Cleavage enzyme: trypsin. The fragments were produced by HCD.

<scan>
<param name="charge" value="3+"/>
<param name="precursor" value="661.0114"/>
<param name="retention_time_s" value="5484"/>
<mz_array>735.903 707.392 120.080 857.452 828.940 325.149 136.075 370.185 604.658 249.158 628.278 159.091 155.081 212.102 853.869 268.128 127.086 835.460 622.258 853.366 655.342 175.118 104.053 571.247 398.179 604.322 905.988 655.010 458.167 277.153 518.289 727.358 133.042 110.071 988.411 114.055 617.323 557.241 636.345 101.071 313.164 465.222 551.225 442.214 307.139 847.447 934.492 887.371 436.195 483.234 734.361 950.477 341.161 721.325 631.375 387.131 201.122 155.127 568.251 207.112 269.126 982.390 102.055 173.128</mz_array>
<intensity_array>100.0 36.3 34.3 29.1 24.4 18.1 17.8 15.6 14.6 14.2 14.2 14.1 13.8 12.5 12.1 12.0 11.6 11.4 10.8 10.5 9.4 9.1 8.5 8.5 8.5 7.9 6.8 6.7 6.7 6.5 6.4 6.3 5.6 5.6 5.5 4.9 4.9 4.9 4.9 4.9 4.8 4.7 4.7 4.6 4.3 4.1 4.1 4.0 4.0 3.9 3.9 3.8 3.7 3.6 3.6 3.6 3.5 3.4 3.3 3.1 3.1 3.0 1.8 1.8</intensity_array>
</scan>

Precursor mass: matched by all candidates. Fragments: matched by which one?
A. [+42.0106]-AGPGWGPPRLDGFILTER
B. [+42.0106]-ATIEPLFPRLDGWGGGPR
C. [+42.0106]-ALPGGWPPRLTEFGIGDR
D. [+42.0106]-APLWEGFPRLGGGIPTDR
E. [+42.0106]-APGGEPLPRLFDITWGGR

[+42.0106]-AGPGWGPPRLDGFILTER (A).

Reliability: very strong
Peak assignments:
mz,ion
102.055,immonium E
114.055,b1
120.080,immonium F
127.086,internal GP-CO
155.081,internal GP
159.091,immonium W
175.118,y1
212.102,internal GPG
268.128,b3
307.139,b4-H2O
325.149,b4
341.161,internal PGW
398.179,internal GPGW
518.289,y4
568.251,b6
604.322,y16^3+
604.658,y16^3+ M+1
631.375,y5
636.345,internal PPRLDG
655.010,precursor-H2O^3+
655.342,precursor-NH3^3+
707.392,y12^2+
735.903,y13^2+
828.940,y14^2+
835.460,y7
857.452,y15^2+
905.988,y16^2+
934.492,y17^2+
950.477,y8